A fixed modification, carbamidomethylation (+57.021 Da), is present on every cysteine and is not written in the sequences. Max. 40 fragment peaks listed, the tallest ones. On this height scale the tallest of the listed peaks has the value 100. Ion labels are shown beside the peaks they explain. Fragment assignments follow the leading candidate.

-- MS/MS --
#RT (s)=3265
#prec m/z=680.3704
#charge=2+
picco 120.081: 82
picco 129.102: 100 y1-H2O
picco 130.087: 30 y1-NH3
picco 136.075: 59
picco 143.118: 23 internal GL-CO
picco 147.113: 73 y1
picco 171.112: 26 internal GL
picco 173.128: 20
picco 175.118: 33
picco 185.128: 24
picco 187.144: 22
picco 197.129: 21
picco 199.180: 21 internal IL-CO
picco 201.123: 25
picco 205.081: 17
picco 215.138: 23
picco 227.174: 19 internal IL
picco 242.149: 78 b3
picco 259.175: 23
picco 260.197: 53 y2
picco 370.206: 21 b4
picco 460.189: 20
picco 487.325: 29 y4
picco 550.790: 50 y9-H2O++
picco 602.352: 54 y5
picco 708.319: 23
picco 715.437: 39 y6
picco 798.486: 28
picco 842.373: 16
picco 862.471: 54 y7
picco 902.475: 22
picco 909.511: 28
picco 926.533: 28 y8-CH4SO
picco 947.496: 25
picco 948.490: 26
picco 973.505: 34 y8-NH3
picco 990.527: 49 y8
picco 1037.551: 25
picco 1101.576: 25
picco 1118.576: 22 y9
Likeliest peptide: AGLQQM(ox)IDNILK
Certainty: 0.99
Alternatives: none found
PTMs: oxidation on M6
Monoisotopic mass: 1358.7228 Da
Precursor error: +2.5 ppm
Share of listed intensity explained: 58%
Precursor neutral mass: 1358.726 Da

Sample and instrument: Enzyme used for proteolysis: trypsin. Fragmentation method: HCD.